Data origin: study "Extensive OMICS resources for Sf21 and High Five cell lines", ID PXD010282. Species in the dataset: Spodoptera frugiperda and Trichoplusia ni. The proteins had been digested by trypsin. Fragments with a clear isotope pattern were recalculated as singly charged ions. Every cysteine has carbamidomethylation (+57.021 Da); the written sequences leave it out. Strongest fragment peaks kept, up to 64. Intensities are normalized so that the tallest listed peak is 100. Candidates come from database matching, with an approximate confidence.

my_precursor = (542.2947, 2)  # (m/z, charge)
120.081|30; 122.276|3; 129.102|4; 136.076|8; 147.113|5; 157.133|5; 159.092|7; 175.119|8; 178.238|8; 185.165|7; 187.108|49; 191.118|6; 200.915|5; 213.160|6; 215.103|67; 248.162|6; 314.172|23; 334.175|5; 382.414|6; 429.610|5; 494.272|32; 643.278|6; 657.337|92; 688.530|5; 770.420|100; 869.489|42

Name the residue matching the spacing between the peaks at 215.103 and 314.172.
Here the gap is 99.069, a match for valine (V) with its residue mass of 99.068.

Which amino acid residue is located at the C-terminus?
Arginine [R].

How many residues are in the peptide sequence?
9 residues.

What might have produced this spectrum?
DVVLYGYVR
Conf.: almost certain, 99%
Lower-ranked matches: nothing close

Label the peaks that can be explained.
770.420,y6
657.337,y5
215.103,b2
187.108,a2
869.489,y7
494.272,y4
314.172,b3
175.119,y1
136.076,Y immonium
185.165,internal VL-CO
213.160,internal VL
334.175,internal LYG